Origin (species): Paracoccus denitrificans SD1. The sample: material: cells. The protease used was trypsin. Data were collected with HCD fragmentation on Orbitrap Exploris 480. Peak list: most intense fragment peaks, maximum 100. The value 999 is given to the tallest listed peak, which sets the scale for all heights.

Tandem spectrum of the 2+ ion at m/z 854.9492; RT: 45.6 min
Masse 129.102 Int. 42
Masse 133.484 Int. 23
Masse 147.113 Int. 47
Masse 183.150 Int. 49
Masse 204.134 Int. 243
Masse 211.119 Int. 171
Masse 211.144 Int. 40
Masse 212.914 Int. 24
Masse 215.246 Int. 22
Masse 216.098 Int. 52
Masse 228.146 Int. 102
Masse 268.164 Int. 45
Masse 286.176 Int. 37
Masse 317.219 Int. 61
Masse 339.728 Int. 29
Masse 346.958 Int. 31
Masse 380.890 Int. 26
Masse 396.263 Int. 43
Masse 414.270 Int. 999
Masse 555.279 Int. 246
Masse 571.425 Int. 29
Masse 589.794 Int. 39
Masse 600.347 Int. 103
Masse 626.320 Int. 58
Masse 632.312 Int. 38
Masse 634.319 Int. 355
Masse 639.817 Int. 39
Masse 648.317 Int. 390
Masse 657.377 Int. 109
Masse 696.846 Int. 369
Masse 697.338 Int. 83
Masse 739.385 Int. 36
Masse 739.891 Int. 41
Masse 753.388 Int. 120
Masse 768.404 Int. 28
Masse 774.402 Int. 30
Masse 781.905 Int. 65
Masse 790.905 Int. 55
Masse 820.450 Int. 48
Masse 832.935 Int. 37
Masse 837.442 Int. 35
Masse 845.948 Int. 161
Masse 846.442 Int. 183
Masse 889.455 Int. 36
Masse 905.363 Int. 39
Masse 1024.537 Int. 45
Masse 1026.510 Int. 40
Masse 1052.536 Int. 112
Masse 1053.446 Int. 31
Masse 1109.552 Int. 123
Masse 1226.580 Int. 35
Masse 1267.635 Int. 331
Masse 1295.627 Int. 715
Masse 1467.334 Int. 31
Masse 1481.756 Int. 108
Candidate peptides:
1) ARPGTVTHTMGWPLGK	99%
PTMs: none
Error: -2.4 ppm
Bonds covered: 9 of 15
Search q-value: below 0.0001
Protein match: Electron transfer flavoprotein-ubiquinone oxidoreductase (Pden_0425, A1AZ45)
Position in protein: 224-239
Protein's organism: Paracoccus denitrificans
Neutral mass: 1707.884 Da
Peak assignments:
147.113	y1 +K
204.134	y2 +G
317.219	y3 +L
414.270	y4 +P
600.347	y5 +W
657.377	y6 +G
889.455	y8 +TM
1026.510	y9 +H
1481.756	y14
228.146	b2 +AR
820.450	b8
1052.536	b10 +TM
1109.552	b11 +G
555.279	b11 2+
1295.627	b12 +W
648.317	b12 2+
696.846	b13 2+ +P
753.388	b14 2+ +L
781.905	b15 2+ +G
129.102	y1-H2O
396.263	y4-H2O
211.119	b2-NH3
1024.537	a10
1267.635	a12
845.948	p-H2O 2+
846.442	p-NH3 2+
183.150	internal PL-CO
211.144	internal PL
268.164	internal PLG